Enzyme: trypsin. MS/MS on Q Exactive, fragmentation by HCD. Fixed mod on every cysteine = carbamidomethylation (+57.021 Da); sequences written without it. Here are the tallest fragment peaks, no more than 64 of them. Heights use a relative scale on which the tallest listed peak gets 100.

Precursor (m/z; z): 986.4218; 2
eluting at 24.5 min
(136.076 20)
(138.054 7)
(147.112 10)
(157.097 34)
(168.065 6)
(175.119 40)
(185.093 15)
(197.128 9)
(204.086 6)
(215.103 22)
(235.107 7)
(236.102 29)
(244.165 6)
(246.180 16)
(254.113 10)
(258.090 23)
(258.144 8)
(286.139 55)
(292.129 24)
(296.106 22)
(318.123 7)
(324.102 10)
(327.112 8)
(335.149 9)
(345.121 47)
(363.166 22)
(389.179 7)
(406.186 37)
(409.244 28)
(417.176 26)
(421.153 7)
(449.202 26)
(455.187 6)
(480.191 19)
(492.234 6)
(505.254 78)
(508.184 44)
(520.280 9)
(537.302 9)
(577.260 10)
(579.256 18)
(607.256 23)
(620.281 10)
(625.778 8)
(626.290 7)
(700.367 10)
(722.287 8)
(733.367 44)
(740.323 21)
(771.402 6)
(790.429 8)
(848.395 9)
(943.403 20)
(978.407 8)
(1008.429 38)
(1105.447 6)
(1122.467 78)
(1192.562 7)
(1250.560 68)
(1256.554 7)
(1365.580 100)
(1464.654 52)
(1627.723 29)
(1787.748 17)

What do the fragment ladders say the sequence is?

The precursor sits at m/z 986.4218 with charge 2+, so the neutral mass is 1970.829 Da.

We read the y series from the C-terminus, starting from water plus a proton (19.018):
y1 175.119: +156.101 = R
y2 335.149: +160.030 = C(+57.02)
y3 406.186: +71.037 = A
y4 505.254: +99.068 = V
y5 620.281: +115.027 = D
y6 733.367: +113.086 = L/I
y7 848.395: +115.028 = D
y8 1008.429: +160.034 = C(+57.02)
y9 1122.467: +114.038 = N
y10 1250.560: +128.093 = K
y11 1365.580: +115.020 = D
y12 1464.654: +99.074 = V
y13 1627.723: +163.069 = Y
y14 1787.748: +160.025 = C(+57.02)
Mass difference, last y ion to MH+: 184.09 = a gap consistent with P + S

b ladder from the N-terminus, baseline proton = 1.007:
b2 185.093: +184.086 = a gap consistent with P + S
b3 345.121: +160.028 = C(+57.02)
b4 508.184: +163.063 = Y
b5 607.256: +99.072 = V
b6 722.287: +115.031 = D

Partial sequence: [184.086]CYVDKNCDLDVACR. L = Leu or Ile.

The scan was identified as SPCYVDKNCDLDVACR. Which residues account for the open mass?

SP weighs 184.085, for the gap of 184.086.
The peptide's calculated mass is 1970.828 Da.

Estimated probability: 99%
Fragment assignments: 136.076 immonium Y; 157.097 a2; 175.119 y1; 185.093 b2; 215.103 int VD; 258.090 int PC; 286.139 int DVA; 296.106 int CY-CO; 318.123 y2-NH3; 324.102 int CY; 327.112 b3-H2O; 335.149 y2; 345.121 b3; 406.186 y3; 421.153 int PCY; 480.191 a4; 505.254 y4; 508.184 b4; 579.256 a5; 607.256 b5; 620.281 y5; 625.778 y10^2; 722.287 b6; 733.367 y6; 848.395 y7; 1008.429 y8; 1105.447 y9-NH3; 1122.467 y9; 1250.560 y10; 1365.580 y11; 1464.654 y12; 1627.723 y13; 1787.748 y14